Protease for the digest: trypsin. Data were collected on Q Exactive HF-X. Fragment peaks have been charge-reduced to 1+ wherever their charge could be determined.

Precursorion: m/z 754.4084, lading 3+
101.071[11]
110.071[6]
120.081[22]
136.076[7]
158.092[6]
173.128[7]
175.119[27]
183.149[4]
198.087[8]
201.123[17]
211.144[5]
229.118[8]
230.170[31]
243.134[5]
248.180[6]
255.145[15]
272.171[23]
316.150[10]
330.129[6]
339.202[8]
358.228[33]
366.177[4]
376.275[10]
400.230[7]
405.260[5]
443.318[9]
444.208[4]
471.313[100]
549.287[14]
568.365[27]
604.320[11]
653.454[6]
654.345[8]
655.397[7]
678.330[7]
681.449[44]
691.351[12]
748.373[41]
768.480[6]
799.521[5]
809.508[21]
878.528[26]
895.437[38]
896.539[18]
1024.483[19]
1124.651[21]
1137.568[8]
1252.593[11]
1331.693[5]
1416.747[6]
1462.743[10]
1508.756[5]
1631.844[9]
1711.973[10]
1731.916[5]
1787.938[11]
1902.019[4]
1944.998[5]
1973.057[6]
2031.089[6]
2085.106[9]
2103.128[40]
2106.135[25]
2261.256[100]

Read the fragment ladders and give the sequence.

The precursor has m/z 754.4084 and charge 3+, which gives a neutral mass of 2260.203 Da.

Starting from water plus a proton (19.018), the y series reads from the C-terminus:
y1 175.119: +156.101 = R
y2 272.171: +97.052 = P
y3 400.230: +128.059 = Q
y5 604.320: +204.090 = a gap (could be F + G, in either order)
y6 691.351: +87.031 = S
y7 748.373: +57.022 = G
y8 895.437: +147.064 = F
y9 1024.483: +129.046 = E
y10 1137.568: +113.085 = L/I
y11 1252.593: +115.025 = D
From the last y ion to the intact peptide (MH+): 1008.62 = a gap, not read here

b ladder as read from the N-terminus, with a proton (1.007) as the base:
b1 358.228: +357.221 = Q with the terminal +229.16
b2 471.313: +113.085 = L/I
b3 568.365: +97.052 = P
b4 681.449: +113.084 = L/I
b5 809.508: +128.059 = Q
b6 896.539: +87.031 = S
b8 1124.651: +228.112 = a gap (could be D + L/I, or E + V, or M + P, in either order)

The complement of y 1252.593 lies 113.09 from b 896.539: L/I

Putting the steps together: [+229.1629]-QLPLQSLDLEFGS[204.090 Da]QPR. This is not a full sequence. Each L may be isoleucine.

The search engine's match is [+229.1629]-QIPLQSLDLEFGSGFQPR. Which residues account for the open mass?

204.090: GF, 204.090 by calculation
Calculated mass 2260.205 Da; observed 2260.203 Da.

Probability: 0.99
Matched peaks: y1+ = 175.119 | y2+ = 272.171 | y3+ = 400.230 | y5+ = 604.320 | y6+ = 691.351 | y7+ = 748.373 | y8+ = 895.437 | y9+ = 1024.483 | y10+ = 1137.568 | y11+ = 1252.593 | b1+ = 358.228 | b2+ = 471.313 | b3+ = 568.365 | b4+ = 681.449 | b5+ = 809.508 | b6+ = 896.539 | b8+ = 1124.651 | y1-NH3+ = 158.092 | y2-NH3+ = 255.145 | y7-NH3++ = 366.177 | b6-H2O+ = 878.528 | a2+ = 443.318 | a4+ = 653.454 | SL-CO internal = 173.128 | IP-CO internal = 183.149 | SL internal = 201.123 | IP internal = 211.144 | LD internal = 229.118 | LE internal = 243.134 | SLD internal = 316.150 | PLQ internal = 339.202 | QSLD internal = 444.208 | PLQSLD internal = 654.345 | immonium Q = 101.071 | immonium F = 120.081 | intact tag = 230.170